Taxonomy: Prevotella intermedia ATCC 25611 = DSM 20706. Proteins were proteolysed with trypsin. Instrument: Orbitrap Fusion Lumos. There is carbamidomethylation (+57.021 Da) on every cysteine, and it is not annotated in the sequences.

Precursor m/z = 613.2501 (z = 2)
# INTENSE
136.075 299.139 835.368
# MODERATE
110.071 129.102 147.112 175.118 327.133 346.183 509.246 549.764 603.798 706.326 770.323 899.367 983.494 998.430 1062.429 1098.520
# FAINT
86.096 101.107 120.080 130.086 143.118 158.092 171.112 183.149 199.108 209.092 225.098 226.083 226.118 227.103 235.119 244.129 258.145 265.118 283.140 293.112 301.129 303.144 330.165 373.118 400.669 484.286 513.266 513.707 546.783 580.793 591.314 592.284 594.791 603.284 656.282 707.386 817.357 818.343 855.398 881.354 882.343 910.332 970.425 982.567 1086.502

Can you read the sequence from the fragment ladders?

The precursor's neutral mass is 1224.486 Da, given m/z 613.2501 and charge 2+.

Take water plus a proton (19.018) as the start and read the y series from the C-terminus:
y1 175.118: +156.100 = R
y3 346.183: +171.065 = a mass that would fit G + N
y4 509.246: +163.063 = Y
y5 656.282: +147.036 = M(+15.99)
y6 770.323: +114.041 = N
y7 899.367: +129.044 = E
y8 1062.429: +163.062 = Y
Final y -> MH+: 163.06 = Y

That gives YYENM[+15.9949]Y[gap 171.065]R; these steps do not settle the rest.

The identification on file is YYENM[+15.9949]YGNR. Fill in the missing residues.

171.065 = GN (calculated 171.064)
Its calculated mass is 1224.487 Da, and the precursor gives 1224.486.

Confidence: 99%
Peak identities: 136.075 -> immonium Y; 158.092 -> y1-NH3; 175.118 -> y1; 265.118 -> int(YE-CO); 293.112 -> int(YE); 299.139 -> a2; 327.133 -> b2; 346.183 -> y3; 509.246 -> y4; 592.284 -> y5-CH4SO; 656.282 -> y5; 706.326 -> y6-CH4SO; 770.323 -> y6; 835.368 -> y7-CH4SO; 881.354 -> y7-H2O; 882.343 -> y7-NH3; 899.367 -> y7; 998.430 -> y8-CH4SO; 1062.429 -> y8